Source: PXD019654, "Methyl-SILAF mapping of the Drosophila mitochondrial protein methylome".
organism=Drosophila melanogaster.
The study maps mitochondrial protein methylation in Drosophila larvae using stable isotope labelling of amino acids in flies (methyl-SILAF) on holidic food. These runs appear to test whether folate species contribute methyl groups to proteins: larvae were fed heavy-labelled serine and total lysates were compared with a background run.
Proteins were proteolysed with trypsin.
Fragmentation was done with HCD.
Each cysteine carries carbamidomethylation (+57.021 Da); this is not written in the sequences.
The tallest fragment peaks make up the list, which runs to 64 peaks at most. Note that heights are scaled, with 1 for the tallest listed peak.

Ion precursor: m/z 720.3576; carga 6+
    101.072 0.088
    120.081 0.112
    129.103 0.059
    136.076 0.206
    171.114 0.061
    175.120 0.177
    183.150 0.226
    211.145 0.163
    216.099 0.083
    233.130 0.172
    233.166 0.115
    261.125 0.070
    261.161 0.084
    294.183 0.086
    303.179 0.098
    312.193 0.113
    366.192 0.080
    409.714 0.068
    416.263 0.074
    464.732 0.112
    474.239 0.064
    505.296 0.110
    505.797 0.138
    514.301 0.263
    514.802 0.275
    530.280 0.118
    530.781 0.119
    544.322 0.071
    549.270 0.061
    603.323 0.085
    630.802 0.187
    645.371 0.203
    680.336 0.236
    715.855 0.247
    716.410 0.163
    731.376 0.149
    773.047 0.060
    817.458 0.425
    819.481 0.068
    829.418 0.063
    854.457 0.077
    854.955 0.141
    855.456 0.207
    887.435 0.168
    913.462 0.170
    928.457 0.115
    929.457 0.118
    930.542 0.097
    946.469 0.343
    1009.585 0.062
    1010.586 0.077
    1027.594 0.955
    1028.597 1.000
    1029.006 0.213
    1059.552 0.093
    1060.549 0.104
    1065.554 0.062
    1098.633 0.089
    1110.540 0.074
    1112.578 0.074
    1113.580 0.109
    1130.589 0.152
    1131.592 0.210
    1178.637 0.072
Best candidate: GRELFNLDDEKWGVNVQPYSGSPANLAVYTGVCRPHDR
Probability: 0.90
PTMs: only the fixed ones
Elemental formula: C189H286N56O59S
Monoisotopic mass: 4316.0821 Da
Bond coverage: 12 of 37
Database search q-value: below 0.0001
Measured neutral mass: 4316.102 Da
Fragment assignments:
    101.072 0.088 imm(Q)
    120.081 0.112 imm(F)
    129.103 0.059 ?
    136.076 0.206 imm(Y)
    171.114 0.061 ?
    175.120 0.177 y1
    183.150 0.226 ?
    211.145 0.163 ?
    216.099 0.083 ?
    233.130 0.172 ?
    233.166 0.115 ?
    261.125 0.070 ?
    261.161 0.084 ?
    294.183 0.086 ?
    303.179 0.098 ?
    312.193 0.113 ?
    366.192 0.080 ?
    409.714 0.068 ?
    416.263 0.074 ?
    464.732 0.112 b8-NH3++
    474.239 0.064 ?
    505.296 0.110 ?
    505.797 0.138 ?
    514.301 0.263 ?
    514.802 0.275 ?
    530.280 0.118 ?
    530.781 0.119 ?
    544.322 0.071 ?
    549.270 0.061 y9++
    603.323 0.085 b5
    630.802 0.187 y10++
    645.371 0.203 ?
    680.336 0.236 y11++
    715.855 0.247 y12++
    716.410 0.163 ?
    731.376 0.149 ?
    773.047 0.060 y21+++
    817.458 0.425 ?
    819.481 0.068 ?
    829.418 0.063 y14++
    854.457 0.077 ?
    854.955 0.141 ?
    855.456 0.207 ?
    887.435 0.168 b15++
    913.462 0.170 y16++
    928.457 0.115 b8-NH3
    929.457 0.118 b8-NH3 M+1
    930.542 0.097 ?
    946.469 0.343 ?
    1009.585 0.062 ?
    1010.586 0.077 ?
    1027.594 0.955 ?
    1028.597 1.000 ?
    1029.006 0.213 y19++
    1059.552 0.093 ?
    1060.549 0.104 ?
    1065.554 0.062 ?
    1098.633 0.089 ?
    1110.540 0.074 y20++
    1112.578 0.074 ?
    1113.580 0.109 ?
    1130.589 0.152 ?
    1131.592 0.210 ?
    1178.637 0.072 ?
Probably mixed in: TPIGSFQSQLAPLTATQLGAR [z=3] - y3 303.179, b3 312.193, y4 416.263, y5 544.322, y6 645.371, y7 716.410, b7 731.376, y8 817.458, y9 930.542, b9 946.469, y10 1027.594, b10 1059.552, y11 1098.633, b11 1130.589